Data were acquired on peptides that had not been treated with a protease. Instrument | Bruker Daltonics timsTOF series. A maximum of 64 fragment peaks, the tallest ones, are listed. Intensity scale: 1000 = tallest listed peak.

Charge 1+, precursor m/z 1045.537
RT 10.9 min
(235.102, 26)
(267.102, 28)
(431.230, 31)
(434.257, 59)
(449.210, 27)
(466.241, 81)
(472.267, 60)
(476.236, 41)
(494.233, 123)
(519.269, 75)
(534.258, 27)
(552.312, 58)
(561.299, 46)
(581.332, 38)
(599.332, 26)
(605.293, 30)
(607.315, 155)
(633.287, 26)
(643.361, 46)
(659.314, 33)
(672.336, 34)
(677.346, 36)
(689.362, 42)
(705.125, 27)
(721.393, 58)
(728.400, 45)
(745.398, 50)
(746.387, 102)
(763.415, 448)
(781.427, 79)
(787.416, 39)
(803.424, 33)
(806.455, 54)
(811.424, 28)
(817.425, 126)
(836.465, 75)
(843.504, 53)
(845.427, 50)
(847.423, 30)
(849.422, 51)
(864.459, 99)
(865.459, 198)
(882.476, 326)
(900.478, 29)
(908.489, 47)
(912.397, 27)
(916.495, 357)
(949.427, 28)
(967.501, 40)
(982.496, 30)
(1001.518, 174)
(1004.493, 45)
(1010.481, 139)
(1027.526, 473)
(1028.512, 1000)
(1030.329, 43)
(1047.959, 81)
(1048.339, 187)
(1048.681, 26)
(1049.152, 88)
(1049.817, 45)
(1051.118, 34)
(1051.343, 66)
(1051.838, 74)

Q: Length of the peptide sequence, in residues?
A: 9 amino acid residues.

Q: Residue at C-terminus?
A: Residue: tyrosine (Y).

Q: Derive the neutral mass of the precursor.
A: A neutral mass of 1044.530 Da follows from (m/z − 1.00728) × 1.

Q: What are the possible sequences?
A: EVAGHLRTY (confident, 99%)

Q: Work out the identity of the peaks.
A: 466.241 [a5]; 494.233 [b5]; 552.312 [y4]; 607.315 [b6]; 672.336 [y5-NH3]; 689.362 [y5]; 745.398 [b7-H2O]; 746.387 [y6]; 763.415 [b7]; 817.425 [y7]; 836.465 [a8]; 847.423 [b8-NH3]; 864.459 [b8]; 916.495 [y8]; 1027.526 [precursor-H2O]; 1028.512 [precursor-NH3]

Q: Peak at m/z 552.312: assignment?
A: The ion y4 gives the peak at m/z 552.312; it corresponds to the last 4 residues (LRTY), charge 1+.

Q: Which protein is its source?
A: Nuclear pore membrane glycoprotein 210 (NUP210, Q8TEM1), residues 1538 to 1546.

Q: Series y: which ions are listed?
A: y4, y5, y6, y7 and y8.

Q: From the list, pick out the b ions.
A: b5, b6, b7 and b8.